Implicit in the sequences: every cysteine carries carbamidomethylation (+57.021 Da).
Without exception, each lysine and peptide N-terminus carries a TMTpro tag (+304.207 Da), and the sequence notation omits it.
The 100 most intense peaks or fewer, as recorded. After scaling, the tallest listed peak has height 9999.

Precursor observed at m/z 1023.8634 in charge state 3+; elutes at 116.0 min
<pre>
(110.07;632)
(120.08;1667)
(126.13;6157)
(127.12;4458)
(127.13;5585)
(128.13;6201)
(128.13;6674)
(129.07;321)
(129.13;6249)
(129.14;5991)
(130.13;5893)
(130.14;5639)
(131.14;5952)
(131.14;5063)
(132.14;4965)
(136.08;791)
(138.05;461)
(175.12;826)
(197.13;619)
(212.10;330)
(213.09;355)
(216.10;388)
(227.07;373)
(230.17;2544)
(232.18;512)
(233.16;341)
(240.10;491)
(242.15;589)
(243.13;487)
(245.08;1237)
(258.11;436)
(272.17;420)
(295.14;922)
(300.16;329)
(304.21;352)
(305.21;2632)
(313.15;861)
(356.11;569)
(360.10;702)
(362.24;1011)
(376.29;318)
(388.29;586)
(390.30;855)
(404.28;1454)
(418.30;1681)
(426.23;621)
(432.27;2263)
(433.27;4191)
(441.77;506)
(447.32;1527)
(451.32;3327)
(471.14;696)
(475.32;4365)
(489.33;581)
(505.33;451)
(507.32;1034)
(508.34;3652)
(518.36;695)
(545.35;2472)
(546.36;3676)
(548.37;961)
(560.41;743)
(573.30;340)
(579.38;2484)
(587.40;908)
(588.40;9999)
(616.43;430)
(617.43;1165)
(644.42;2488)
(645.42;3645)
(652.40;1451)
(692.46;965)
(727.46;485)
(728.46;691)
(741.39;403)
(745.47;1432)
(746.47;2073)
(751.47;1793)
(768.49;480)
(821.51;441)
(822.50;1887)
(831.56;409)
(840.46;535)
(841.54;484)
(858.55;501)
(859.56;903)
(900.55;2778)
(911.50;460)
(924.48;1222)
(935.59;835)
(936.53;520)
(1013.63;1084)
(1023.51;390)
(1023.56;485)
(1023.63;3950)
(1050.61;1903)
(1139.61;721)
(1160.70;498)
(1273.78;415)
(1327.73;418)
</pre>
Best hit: GIIPTNLFLQDEDEDEDELAGK
ID confidence: 99%
Elemental formula: C122[13C]14H215N27[15N]4O48; Bonds covered: 13 of 21; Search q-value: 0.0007; Species: Mus musculus; Neutral mass: 3068.568 Da; Residues the ladder does not order: P4-N6, Q10-E16
Labelled peaks:
mz,ion
451.32,y1
508.34,y2
579.38,y3
692.46,y4
821.51,y5
936.53,y6
362.24,b1
475.32,b2
588.40,b3
900.55,b6
1013.63,b7
1160.70,b8
1273.78,b9
768.49,b5-H2O
447.32,a2
560.41,a3
242.15,internal-LAG
295.14,internal-PTN-H2O
313.15,internal-PTN
360.10,internal-DED
426.23,internal-IPTN
573.30,internal-PTNLF
120.08,immonium F
305.21,whole tag
126.13,reporter ion
127.12,reporter ion
127.13,reporter ion
128.13,reporter ion
128.13,reporter ion
129.13,reporter ion
129.14,reporter ion
130.13,reporter ion
130.14,reporter ion
131.14,reporter ion
131.14,reporter ion
132.14,reporter ion

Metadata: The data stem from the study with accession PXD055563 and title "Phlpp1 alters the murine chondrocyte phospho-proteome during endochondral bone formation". This sample is of Mus musculus origin. Experimental condition: material: chondrocytes; extract: total protein (unenriched); fraction: 04. Cleavage enzyme: trypsin. The spectra were recorded on Orbitrap Fusion Lumos.